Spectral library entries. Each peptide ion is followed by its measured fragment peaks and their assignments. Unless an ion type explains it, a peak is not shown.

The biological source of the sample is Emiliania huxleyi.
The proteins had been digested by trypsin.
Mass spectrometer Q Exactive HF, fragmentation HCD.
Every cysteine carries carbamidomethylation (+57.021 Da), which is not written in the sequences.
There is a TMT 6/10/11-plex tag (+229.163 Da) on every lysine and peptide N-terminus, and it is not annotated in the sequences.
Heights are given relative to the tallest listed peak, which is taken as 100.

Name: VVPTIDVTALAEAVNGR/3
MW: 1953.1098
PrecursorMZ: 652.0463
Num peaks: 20
158.09 13 y1-NH3
175.12 17 y1
230.17 86 intact tag
232.14 14 y2
272.12 9 internal AEA
301.24 11 a1
329.16 11 y3-NH3
329.24 39 b1
346.18 16 y3
427.22 22 internal PTID
428.31 100 b2
445.25 21 y4
516.29 33 y5
608.40 29 b4-H2O
626.41 49 b4
645.33 18 y6
716.37 21 y7
739.49 21 b5
829.45 8 y8
854.52 47 b6
Certainty: 0.99

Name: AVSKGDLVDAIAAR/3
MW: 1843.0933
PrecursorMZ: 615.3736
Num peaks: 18
158.09 9 y1-NH3
175.12 28 y1
229.13 3 y2-NH3
230.17 100 intact tag
273.21 13 a1
286.14 3 internal GDL
300.17 4 y3-NH3
301.21 16 b1
372.28 3 a2
400.28 6 b2
487.31 3 b3
501.31 21 y5
508.81 18 b6 2+
565.35 5 b7 2+
672.40 14 b9 2+
707.92 4 b10 2+
828.49 6 y8
1000.54 2 y10
Certainty: 0.99